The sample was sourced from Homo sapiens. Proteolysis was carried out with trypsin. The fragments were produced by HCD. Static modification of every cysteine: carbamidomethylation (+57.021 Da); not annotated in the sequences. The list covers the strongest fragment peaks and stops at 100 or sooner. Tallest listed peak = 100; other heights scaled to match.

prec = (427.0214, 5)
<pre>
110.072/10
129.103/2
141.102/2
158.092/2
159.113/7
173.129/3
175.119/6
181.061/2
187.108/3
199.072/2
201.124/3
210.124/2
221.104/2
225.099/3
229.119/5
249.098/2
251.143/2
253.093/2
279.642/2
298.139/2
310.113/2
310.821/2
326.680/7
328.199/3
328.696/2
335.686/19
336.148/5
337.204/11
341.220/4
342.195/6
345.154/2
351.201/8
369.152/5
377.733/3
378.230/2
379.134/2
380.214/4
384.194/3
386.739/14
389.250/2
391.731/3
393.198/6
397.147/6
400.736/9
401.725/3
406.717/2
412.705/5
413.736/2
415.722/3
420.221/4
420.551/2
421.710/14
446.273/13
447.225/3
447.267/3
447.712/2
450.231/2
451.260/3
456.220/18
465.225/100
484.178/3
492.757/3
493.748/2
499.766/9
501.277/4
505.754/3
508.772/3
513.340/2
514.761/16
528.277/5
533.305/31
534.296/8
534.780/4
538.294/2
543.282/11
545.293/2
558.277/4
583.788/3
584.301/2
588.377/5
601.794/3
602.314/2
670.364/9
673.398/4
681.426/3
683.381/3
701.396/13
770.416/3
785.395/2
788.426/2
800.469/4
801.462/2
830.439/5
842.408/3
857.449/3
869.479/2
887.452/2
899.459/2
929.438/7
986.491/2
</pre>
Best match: RKTDTVVESSVSGDHSGTLR
Assignment confidence: 99%
Formula: C86H147N29O34; Error: +1.9 ppm; Matched intensity: 70%; Backbone bonds with an ion: 14 of 19; Protein's organism: Homo sapiens; Measured neutral mass: 2130.071 Da; Residues the ladder does not order: R1-D4, T5-V6, T18-L19
Matched peaks:
mz,ion
110.072,immonium H
158.092,y(1)-NH3+
159.113,internal SV-CO
173.129,internal TV-CO
175.119,y(1)+
187.108,internal SV
201.124,internal TV
225.099,internal HS
229.119,internal VE
251.143,b(4)++
253.093,internal DH
310.113,internal GDH
326.680,y(6)-H2O++
335.686,y(6)++
342.195,b(6)-H2O++
351.201,b(6)++
384.194,y(7)-H2O++
389.250,y(3)+
391.731,b(7)-H2O++
393.198,y(7)++
397.147,internal SGDH
400.736,b(7)++
412.705,y(8)-H2O++
421.710,y(8)++
446.273,y(4)+
456.220,y(9)-H2O++
465.225,y(9)++
499.766,b(9)-H2O++
501.277,b(4)+
505.754,y(10)-H2O++
508.772,b(9)++
514.761,y(10)++
533.305,y(5)+
543.282,b(10)-H2O++
558.277,y(11)++
601.794,y(12)++
670.364,y(6)+
673.398,a(6)+
683.381,b(6)-H2O+
701.396,b(6)+
785.395,y(7)+
800.469,b(7)+
842.408,y(8)+
929.438,y(9)+